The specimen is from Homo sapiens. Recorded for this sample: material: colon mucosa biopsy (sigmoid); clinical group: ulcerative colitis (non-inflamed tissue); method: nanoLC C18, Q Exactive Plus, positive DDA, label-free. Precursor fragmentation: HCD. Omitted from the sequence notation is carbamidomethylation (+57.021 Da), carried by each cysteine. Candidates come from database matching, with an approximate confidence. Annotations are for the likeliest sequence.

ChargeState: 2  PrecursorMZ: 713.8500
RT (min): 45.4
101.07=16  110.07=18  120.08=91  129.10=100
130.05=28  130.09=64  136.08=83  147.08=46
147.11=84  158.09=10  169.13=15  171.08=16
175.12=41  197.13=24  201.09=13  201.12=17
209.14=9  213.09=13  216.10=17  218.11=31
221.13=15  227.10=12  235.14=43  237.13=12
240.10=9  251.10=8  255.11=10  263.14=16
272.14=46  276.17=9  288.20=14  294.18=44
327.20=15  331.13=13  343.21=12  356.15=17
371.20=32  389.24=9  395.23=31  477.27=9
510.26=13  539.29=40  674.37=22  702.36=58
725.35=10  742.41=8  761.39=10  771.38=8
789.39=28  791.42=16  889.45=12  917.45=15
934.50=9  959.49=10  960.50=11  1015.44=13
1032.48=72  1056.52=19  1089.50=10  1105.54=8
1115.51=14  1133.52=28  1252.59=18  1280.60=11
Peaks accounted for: 147.11 -> y1+, 294.18 -> y2+, 395.23 -> y3+, 510.26 -> y4+, 725.35 -> y6+, 272.14 -> b2+, 371.20 -> b3+, 539.29 -> b5+, 702.36 -> b6+, 789.39 -> b7+, 917.45 -> b8+, 1032.48 -> b9+, 1133.52 -> b10+, 1280.60 -> b11+, 129.10 -> y1-H2O+, 130.09 -> y1-NH3+, 276.17 -> y2-H2O+, 1252.59 -> y11-H2O+, 255.11 -> b2-NH3+, 771.38 -> b7-H2O+, 1015.44 -> b9-NH3+, 1115.51 -> b10-H2O+, 343.21 -> a3+, 674.37 -> a6+, 889.45 -> a8+, 1105.54 -> a10+, 169.13 -> internal-VP-CO, 197.13 -> internal-VP, 216.10 -> internal-SQ, 251.10 -> internal-YS, 331.13 -> internal-SQD, 101.07 -> immonium Q, 120.08 -> immonium F, 136.08 -> immonium Y
Candidate: RDVPAYSQDTFK
How sure: confident
Next best: n/a
PTMs: none; Elemental formula: C63H95N17O21; Precursor mass error: -2.4 ppm; Share of listed intensity explained: 68%; Neutral mass: 1425.685 Da